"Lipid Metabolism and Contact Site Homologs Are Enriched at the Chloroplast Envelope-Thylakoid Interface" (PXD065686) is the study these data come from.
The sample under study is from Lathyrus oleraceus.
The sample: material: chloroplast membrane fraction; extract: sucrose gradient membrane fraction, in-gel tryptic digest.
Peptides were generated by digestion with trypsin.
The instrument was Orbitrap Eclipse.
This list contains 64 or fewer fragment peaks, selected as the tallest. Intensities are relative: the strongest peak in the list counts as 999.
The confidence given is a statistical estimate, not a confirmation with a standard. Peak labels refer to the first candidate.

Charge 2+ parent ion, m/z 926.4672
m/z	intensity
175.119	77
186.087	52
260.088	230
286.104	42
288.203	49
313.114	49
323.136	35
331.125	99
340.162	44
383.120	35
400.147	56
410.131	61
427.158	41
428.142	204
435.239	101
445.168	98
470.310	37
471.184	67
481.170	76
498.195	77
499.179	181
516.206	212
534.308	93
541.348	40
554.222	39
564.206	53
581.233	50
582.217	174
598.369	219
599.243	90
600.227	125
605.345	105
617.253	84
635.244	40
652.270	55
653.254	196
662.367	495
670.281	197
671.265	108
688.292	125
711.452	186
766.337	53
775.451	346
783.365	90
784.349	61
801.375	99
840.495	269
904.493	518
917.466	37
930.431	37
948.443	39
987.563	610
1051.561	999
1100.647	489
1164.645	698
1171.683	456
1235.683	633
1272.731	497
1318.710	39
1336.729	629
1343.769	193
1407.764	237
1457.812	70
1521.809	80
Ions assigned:
175.119	y1 +R
288.203	y2 +L
435.239	y3 +M[Oxidation]
534.308	y4 +V
605.345	y5 +A
662.367	y6 +G
775.451	y7 +L
904.493	y8 +E
1051.561	y9 +F
1164.645	y10 +L
1235.683	y11 +A
1336.729	y12 +T
1407.764	y13 +A
1521.809	y14 +N
260.088	b3 +SGD
331.125	b4 +A
445.168	b5 +N
516.206	b6 +A
617.253	b7 +T
688.292	b8 +A
801.375	b9 +L
948.443	b10 +F
470.310	y4-CH4SO
541.348	y5-CH4SO
598.369	y6-CH4SO
711.452	y7-CH4SO
840.495	y8-CH4SO
987.563	y9-CH4SO
1100.647	y10-CH4SO
1171.683	y11-CH4SO
1272.731	y12-CH4SO
1318.710	y12-H2O
1343.769	y13-CH4SO
1457.812	y14-CH4SO
313.114	b4-H2O
427.158	b5-H2O
428.142	b5-NH3
498.195	b6-H2O
499.179	b6-NH3
599.243	b7-H2O
600.227	b7-NH3
670.281	b8-H2O
671.265	b8-NH3
783.365	b9-H2O
784.349	b9-NH3
930.431	b10-H2O
917.466	prec-H2O++
186.087	int. AN
Assignment: SGDANATALFELGAVM[Oxidation]LR
Conf.: 99%
Modified residues: oxidation on M16
Calculated monoisotopic mass: 1850.9196 Da
Mass error: +0.1 ppm
Intensity explained: 91%
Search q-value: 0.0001
Species: Pisum sativum